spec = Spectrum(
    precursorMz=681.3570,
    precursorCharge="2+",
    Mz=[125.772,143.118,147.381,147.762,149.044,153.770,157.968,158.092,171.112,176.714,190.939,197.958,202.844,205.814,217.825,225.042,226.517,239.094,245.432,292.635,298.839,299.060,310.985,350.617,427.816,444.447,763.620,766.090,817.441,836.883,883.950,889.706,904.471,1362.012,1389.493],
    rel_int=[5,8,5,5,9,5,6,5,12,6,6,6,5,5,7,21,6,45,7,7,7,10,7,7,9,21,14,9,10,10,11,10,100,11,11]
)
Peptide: AVTWSDVLDTVR
Confidence: probable, 90%
PTMs: none; Molecular formula: C60H96N16O20; Calculated monoisotopic mass: 1360.6987 Da; Mass error: +0.6 ppm; Bonds covered: 3 of 11; Observed mass: 1360.699 Da; Residues whose order the peaks leave open: A1-V2, T3-W4, D6-R12
Labelled peaks: a2 (143.12), y1-NH3 (158.09), b2 (171.11), y7 (817.44), y8 (904.47)

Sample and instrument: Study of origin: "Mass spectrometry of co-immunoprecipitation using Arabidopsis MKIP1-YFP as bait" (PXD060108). The biological source of the sample is Arabidopsis thaliana. Sample details: strain: Col-0; extract: anti-YFP co-immunoprecipitate. Proteolysis: trypsin. Tandem mass spectra were obtained on Q Exactive. Multiply charged fragments may be listed at their singly charged m/z, since the data were charge-deconvoluted.